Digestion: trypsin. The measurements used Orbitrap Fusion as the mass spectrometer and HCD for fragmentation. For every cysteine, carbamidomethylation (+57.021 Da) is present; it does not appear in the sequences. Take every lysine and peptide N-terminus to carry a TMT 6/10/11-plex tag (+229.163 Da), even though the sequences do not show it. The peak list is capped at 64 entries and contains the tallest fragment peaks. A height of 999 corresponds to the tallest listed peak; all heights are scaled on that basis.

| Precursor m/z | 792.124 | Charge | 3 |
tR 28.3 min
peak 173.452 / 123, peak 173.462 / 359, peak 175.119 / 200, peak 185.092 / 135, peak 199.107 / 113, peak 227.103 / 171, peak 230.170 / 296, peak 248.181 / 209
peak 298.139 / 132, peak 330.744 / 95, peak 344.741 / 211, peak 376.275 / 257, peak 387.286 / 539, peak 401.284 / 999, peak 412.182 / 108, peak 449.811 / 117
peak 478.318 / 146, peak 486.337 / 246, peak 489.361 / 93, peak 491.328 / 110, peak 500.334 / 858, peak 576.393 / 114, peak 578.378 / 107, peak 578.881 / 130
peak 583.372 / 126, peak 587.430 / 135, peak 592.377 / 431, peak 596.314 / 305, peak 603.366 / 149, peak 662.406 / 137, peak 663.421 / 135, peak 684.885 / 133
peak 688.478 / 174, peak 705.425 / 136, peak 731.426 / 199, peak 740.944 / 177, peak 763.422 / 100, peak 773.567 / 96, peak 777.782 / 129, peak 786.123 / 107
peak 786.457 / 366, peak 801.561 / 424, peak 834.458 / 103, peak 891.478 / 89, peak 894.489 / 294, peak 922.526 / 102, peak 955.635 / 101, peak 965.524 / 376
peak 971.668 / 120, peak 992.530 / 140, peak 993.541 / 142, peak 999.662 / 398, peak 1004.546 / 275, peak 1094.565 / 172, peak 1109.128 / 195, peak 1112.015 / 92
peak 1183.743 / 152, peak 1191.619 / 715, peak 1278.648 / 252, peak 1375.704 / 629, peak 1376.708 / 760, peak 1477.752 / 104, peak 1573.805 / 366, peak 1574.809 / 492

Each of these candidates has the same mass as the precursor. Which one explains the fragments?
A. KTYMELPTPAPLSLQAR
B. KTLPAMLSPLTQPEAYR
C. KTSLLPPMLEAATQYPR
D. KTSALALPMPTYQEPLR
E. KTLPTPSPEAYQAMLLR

The answer is E, KTLPTPSPEAYQAMLLR.

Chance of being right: 99%
Ions assigned: 175.119 (y1), 185.092 (internal-PS), 199.107 (internal-PT), 227.103 (internal-PE), 230.170 (tag ion), 298.139 (internal-PEA), 344.741 (b2^2), 401.284 (y3), 449.811 (b4^2), 491.328 (b5-18^2), 500.334 (b5^2), 583.372 (b7-18^2), 587.430 (b1), 592.377 (b7^2), 596.314 (y10^2), 603.366 (y5), 688.478 (b2), 705.425 (b9^2), 731.426 (y6), 740.944 (b10^2), 773.567 (a3), 786.123 (precursor-18^3), 801.561 (b3), 894.489 (y7), 965.524 (y8), 971.668 (a5), 999.662 (b5), 1094.565 (y9), 1183.743 (b7), 1191.619 (y10), 1278.648 (y11), 1375.704 (y12), 1376.708 (y12 13C), 1573.805 (y14), 1574.809 (y14 13C)